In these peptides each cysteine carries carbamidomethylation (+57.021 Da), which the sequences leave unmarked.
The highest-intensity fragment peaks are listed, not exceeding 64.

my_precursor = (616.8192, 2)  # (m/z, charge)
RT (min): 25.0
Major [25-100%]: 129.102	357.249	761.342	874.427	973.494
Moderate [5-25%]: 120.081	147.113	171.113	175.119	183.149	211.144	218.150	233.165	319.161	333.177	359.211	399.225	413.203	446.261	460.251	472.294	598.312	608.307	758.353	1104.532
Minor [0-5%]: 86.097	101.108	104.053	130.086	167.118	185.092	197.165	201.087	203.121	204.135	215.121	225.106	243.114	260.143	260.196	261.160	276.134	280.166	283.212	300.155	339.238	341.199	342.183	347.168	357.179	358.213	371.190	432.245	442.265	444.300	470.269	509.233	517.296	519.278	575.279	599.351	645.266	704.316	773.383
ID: KMVLGEDIGDR
ID confidence: 0.99
Modified residues: none
Elemental formula: C51H89N15O18S
Monoisotopic mass: 1231.6231 Da
Precursor mass error: +0.6 ppm
Intensity explained: 37%
Bond coverage: 9 of 10
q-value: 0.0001
Species: Psylliodes chrysocephalus
Neutral mass: 1231.624 Da
Residues the ladder does not order: G9-D10
Peak assignments:
175.119 → y1 +R
347.168 → y3 +GD
460.251 → y4 +I
575.279 → y5 +D
704.316 → y6 +E
761.342 → y7 +G
874.427 → y8 +L
973.494 → y9 +V
1104.532 → y10 +M
260.143 → b2 +KM
359.211 → b3 +V
472.294 → b4 +L
773.383 → b7 +GED
243.114 → b2-NH3
341.199 → b3-H2O
342.183 → b3-NH3
101.108 → a1
444.300 → a4
608.307 → prec-NH3^2
300.155 → internal-LGE
399.225 → internal-VLGE
86.097 → immonium L/I
104.053 → immonium M

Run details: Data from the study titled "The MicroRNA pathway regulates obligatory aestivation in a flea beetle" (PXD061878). Origin (species): Psylliodes chrysocephalus. Experimental condition: material: whole body, adult females (pool of 4). The protein sample was treated with trypsin for digestion. Instrument used: Q Exactive. Fragmentation used: HCD.